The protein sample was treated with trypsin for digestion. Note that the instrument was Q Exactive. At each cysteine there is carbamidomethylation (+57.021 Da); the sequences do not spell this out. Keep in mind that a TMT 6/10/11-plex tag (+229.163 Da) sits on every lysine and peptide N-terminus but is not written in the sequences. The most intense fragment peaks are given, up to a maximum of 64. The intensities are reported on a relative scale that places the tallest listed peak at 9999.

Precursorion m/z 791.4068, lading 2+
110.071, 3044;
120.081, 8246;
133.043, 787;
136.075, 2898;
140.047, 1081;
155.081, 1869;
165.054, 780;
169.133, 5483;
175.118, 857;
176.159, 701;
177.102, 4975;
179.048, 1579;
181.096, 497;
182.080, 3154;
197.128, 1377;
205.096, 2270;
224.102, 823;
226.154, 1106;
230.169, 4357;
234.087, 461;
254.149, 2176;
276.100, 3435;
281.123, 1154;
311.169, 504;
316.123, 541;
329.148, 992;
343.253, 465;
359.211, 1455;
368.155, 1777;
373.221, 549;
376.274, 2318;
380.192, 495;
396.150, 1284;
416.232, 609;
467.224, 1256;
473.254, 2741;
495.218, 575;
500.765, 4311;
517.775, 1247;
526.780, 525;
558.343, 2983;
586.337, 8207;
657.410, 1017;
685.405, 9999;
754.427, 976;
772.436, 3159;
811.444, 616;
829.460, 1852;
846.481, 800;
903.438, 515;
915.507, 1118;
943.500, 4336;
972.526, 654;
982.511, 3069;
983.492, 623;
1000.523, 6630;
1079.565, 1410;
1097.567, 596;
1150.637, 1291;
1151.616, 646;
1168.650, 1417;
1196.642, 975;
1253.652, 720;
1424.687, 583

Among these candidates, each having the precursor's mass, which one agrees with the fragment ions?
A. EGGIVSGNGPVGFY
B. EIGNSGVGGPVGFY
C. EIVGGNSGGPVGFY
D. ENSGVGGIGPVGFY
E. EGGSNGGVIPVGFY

Answer: A, EGGIVSGNGPVGFY.

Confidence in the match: 0.99
Annotated peaks: 685.405 -> b5, 120.081 -> immonium F, 586.337 -> b4, 1000.523 -> b9, 169.133 -> int. PV-CO, 177.102 -> int. GF-CO, 230.169 -> cleaved tag, 943.500 -> b8, 772.436 -> b6, 182.080 -> y1, 982.511 -> b9-H2O, 558.343 -> a4, 136.075 -> immonium Y, 473.254 -> b3, 205.096 -> int. GF, 254.149 -> int. GPV, 155.081 -> int. GP, 829.460 -> b7, 359.211 -> b1, 1168.650 -> a11, 1079.565 -> b10-H2O, 197.128 -> int. PV, 467.224 -> y4-H2O, 915.507 -> a8, 657.410 -> a5, 329.148 -> y2, 754.427 -> b6-H2O, 1196.642 -> b11, 1253.652 -> b12, 972.526 -> a9, 983.492 -> b9-NH3, 811.444 -> b7-H2O, 416.232 -> b2, 1097.567 -> b10, 316.123 -> int. SGNG, 311.169 -> int. GPVG